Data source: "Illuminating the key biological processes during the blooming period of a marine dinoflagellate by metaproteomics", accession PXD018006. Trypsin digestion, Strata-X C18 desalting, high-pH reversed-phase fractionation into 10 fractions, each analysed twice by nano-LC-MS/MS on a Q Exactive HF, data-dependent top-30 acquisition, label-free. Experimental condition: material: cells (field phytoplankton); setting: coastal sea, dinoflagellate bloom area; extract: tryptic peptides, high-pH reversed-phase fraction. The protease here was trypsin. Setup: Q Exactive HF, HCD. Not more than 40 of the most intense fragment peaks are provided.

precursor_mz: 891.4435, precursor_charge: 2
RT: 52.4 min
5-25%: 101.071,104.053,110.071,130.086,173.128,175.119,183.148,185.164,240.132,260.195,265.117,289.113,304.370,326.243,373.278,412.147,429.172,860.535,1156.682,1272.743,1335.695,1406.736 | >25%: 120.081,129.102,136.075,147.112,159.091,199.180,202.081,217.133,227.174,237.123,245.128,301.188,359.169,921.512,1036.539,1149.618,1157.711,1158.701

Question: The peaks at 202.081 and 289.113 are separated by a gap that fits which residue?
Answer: The difference is 87.032, which corresponds to serine (S), residue mass 87.032.

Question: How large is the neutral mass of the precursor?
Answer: Neutral mass: 1780.872 Da; formula: (m/z − 1.00728) × 2.

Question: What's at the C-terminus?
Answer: Arginine (R).

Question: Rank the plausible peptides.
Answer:
* SNSSAWIN[Deamidated]GAFALLSSR (prob. 0.99)

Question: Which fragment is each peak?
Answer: 120.081 -> F immonium, 159.091 -> W immonium, 175.119 -> y1, 202.081 -> b2, 289.113 -> b3, 429.172 -> b5-18, 921.512 -> y9, 1036.539 -> y10, 1149.618 -> y11, 1335.695 -> y12, 1406.736 -> y13

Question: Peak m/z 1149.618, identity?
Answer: The ion y11 gives the peak at m/z 1149.618; it corresponds to the last 11 residues (INGAFALLSSR), charge 1+.

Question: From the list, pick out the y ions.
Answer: y1, y9, y10, y11, y12 and y13.

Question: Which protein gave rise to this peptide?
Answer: Sacsin/Nov domain-containing protein (PCOR1329_LOCUS82721, A0ABN9Y5J9, Prorocentrum cordatum), residues 2090 to 2106.

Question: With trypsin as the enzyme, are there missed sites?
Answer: There are none.